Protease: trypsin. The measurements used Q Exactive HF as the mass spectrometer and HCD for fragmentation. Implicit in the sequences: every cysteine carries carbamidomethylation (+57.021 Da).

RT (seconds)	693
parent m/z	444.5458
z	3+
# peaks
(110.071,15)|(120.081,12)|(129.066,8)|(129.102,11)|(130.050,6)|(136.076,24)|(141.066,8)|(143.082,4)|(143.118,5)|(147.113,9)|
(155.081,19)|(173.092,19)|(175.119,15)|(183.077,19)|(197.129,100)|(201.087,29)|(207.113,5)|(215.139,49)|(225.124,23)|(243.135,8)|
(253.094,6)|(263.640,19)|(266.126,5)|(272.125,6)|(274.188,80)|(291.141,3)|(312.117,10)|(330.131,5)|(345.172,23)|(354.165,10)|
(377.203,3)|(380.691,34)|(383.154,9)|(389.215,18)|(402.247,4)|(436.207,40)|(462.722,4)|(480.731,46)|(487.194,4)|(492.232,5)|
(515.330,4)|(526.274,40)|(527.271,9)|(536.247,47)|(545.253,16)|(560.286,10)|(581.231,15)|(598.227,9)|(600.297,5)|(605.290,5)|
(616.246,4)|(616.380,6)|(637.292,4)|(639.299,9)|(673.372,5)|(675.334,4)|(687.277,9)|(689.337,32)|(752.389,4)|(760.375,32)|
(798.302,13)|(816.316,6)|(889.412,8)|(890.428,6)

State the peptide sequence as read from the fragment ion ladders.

Since the precursor at m/z 444.5458 has charge 3+, its neutral mass is 1330.616 Da.

From a start of water plus a proton (19.018), the y ions read from the C-terminal end:
y1 175.119: +156.101 = R
y2 274.188: +99.069 = V
y3 389.215: +115.027 = D
y4 526.274: +137.059 = H
y5 689.337: +163.063 = Y
y6 760.375: +71.038 = A
y7 889.412: +129.037 = E
From the last y ion to the intact peptide (MH+): 442.21 = residues left unassigned

Result: {442.21}EAYHDVR, incomplete where a mass is shown.

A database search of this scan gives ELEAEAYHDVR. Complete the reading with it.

The gap of 442.21 is ELEA, calculated 442.206.
Calculated mass 1330.615 Da; observed 1330.616 Da.

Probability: 99%
Peak assignments:
274.188 → y2
215.139 → a2
536.247 → y9-H2O++
480.731 → y8++
436.207 → y7-H2O++
526.274 → y4
380.691 → y6++
760.375 → y6
689.337 → y5
201.087 → int(EA)
136.076 → imm. Y
225.124 → b2-H2O
345.172 → y5++
173.092 → int(EA-CO)
183.077 → int(EA-H2O)
263.640 → y4++
389.215 → y3
545.253 → y9++
175.119 → y1
110.071 → imm. H
312.117 → int(EAE-H2O)
354.165 → b3-H2O
243.135 → b2
889.412 → y7
272.125 → int(AEA)
253.094 → int(HD)
330.131 → int(EAE)
487.194 → int(AYHD)